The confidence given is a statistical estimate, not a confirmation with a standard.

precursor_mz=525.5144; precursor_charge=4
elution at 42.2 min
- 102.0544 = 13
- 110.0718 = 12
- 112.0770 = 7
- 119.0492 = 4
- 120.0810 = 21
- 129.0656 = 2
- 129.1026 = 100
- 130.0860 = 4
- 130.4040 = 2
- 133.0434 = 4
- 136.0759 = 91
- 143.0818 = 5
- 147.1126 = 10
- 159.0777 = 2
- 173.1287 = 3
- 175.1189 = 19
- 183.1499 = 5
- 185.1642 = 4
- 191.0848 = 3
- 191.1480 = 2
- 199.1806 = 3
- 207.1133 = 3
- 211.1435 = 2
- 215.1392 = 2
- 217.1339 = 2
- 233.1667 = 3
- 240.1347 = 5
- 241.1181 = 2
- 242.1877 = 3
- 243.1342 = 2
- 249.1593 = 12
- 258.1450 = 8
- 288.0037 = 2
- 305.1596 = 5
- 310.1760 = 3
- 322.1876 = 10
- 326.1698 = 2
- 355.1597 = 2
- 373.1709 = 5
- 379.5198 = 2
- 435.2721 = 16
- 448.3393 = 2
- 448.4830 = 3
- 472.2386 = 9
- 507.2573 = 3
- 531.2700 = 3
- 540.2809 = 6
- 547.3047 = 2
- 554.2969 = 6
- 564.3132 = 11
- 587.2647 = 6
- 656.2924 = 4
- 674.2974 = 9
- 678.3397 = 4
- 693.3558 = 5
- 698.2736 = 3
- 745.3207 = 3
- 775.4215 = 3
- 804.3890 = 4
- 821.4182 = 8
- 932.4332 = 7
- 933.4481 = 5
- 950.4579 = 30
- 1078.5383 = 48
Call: KEDVDSAYIKEQEEIFR (high, 99%)
Mods: none | Monoisotopic mass: 2098.0219 Da | Precursor mass error: +3.2 ppm | Explained intensity: 58% | Bonds covered: 13 of 16 | Order taken from the database: K1-E2, A7-I9
Fragment matches: 175.12: y(1) +R | 322.19: y(2) +F | 435.27: y(3) +I | 564.31: y(4) +E | 693.36: y(5) +E | 821.42: y(6) +Q | 950.46: y(7) +E | 1078.54: y(8) +K | 258.15: b(2) +KE | 373.17: b(3) +D | 472.24: b(4) +V | 587.26: b(5) +D | 674.30: b(6) +S | 305.16: y(2)-NH3 | 804.39: y(6)-NH3 | 531.27: y(8)-NH3(2+) | 240.13: b(2)-H2O | 241.12: b(2)-NH3 | 355.16: b(3)-H2O | 656.29: b(6)-H2O | 159.08: SA internal | 215.14: EI-CO internal | 242.19: IK internal | 243.13: EI internal | 102.05: imm(E) | 120.08: imm(F) | 136.08: imm(Y)

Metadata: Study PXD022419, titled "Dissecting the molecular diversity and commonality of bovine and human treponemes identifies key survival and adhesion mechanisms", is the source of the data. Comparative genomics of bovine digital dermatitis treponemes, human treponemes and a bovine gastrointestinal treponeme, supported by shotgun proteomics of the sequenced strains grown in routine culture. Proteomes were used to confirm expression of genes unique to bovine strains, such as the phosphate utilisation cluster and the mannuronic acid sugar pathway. Recorded for this sample: organism: Treponema pedis; material: cell pellet. Proteins were proteolysed with trypsin. The measurements were made on Q Exactive.